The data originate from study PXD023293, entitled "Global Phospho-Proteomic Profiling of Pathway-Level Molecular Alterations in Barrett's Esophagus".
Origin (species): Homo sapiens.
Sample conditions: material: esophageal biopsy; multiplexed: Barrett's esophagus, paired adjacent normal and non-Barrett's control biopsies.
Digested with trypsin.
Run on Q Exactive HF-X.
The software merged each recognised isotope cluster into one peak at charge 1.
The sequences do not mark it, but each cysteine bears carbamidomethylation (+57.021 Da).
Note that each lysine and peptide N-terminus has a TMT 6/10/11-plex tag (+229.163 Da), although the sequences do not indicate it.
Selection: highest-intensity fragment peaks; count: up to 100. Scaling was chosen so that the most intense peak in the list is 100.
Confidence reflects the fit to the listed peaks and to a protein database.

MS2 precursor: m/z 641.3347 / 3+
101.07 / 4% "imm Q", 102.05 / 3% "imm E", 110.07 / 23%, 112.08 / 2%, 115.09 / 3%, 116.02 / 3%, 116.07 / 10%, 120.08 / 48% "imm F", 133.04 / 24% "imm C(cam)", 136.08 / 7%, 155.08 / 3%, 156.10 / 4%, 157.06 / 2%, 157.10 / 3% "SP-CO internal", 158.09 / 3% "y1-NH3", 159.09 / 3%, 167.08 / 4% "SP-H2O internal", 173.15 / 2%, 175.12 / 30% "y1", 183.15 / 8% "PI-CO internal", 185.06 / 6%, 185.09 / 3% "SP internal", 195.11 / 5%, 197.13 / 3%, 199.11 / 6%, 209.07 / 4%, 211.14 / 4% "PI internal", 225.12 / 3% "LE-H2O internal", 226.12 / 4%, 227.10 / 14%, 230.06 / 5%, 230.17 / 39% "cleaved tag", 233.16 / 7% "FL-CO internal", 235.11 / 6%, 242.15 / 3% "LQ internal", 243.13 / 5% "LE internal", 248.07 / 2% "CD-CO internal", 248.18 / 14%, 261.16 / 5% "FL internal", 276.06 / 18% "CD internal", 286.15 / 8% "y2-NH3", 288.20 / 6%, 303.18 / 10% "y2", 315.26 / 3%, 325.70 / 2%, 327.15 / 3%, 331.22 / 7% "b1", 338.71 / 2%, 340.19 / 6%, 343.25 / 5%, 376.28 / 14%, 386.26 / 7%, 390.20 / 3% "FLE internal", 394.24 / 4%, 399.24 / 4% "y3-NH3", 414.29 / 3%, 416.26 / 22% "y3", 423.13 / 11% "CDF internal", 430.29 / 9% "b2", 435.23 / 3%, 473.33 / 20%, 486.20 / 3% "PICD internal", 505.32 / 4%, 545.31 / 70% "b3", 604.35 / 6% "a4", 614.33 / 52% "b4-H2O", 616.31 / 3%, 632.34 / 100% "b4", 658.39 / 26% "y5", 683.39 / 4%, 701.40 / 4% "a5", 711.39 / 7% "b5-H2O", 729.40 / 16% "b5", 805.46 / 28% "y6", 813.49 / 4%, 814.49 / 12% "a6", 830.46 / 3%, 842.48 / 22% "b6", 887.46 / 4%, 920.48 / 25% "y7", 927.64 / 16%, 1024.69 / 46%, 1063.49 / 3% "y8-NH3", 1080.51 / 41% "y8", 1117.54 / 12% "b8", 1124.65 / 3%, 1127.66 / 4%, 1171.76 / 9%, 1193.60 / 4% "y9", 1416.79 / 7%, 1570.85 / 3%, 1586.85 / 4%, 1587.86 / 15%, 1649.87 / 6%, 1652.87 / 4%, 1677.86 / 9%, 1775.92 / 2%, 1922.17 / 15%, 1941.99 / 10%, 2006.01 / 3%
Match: TVDSPICDFLELQR
Confidence: confident
PTMs: only the fixed ones
Elemental formula: C81[13C]4H137N20[15N]O27S
Theoretical neutral mass: 1920.9818 Da
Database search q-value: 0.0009
From protein: Cell cycle and apoptosis regulator protein 2 (CCAR2, Q8N163)
Organism: Homo sapiens
Peptide ends: one end was not made by the enzyme
Order not fixed by the main ion series: L10-E11